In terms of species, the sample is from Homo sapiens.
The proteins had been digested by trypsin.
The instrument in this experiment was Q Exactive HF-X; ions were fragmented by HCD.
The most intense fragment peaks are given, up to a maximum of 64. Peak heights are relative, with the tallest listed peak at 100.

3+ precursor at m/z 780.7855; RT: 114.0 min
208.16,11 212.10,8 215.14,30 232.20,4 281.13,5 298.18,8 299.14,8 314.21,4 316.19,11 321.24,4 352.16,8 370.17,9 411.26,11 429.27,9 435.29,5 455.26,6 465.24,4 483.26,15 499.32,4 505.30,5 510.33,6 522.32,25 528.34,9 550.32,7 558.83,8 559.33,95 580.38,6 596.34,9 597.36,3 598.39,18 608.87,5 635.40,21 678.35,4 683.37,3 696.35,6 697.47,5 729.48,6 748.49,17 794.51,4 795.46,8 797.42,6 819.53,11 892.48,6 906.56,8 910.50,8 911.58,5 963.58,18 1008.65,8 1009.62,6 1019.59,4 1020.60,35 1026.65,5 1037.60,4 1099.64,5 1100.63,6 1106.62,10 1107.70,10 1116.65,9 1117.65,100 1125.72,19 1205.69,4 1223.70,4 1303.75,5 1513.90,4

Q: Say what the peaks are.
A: 1117.65 = y12 | 559.33 = y12(2+) | 1020.60 = y11 | 215.14 = b2 | 522.32 = y5 | 635.40 = y6 | 1125.72 = b11-H3PO4 | 963.58 = y10 | 748.49 = y7 | 483.26 = PGGSAL internal | 819.53 = y8 | 316.19 = b3 | 208.16 = y2 | 411.26 = b4-H2O | 1106.62 = b10-H2O | 429.27 = b4 | 528.34 = b5 | 370.17 = PGGSA internal | 212.10 = PGG internal | 298.18 = b3-H2O | 906.56 = y9 | 299.14 = PGGS internal | 550.32 = y12-H2O(2+) | 1100.63 = y12-NH3 | 729.48 = b7-H3PO4 | 510.33 = b5-H2O | 1099.64 = y12-H2O | 1303.75 = y14 | 1026.65 = b10-H3PO4 | 435.29 = y4 | 608.87 = y13(2+) | 321.24 = y3 | 232.20 = VK(+4) internal | 314.21 = TLV internal | 1019.59 = b9-H2O | 1223.70 = b11 | 1205.69 = b11-H2O | 1037.60 = b9 | 1513.90 = y16

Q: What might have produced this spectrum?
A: TITLVK(+4)S(ph)PISVPGGSALISNLGK(+4)
How sure: secure, 99%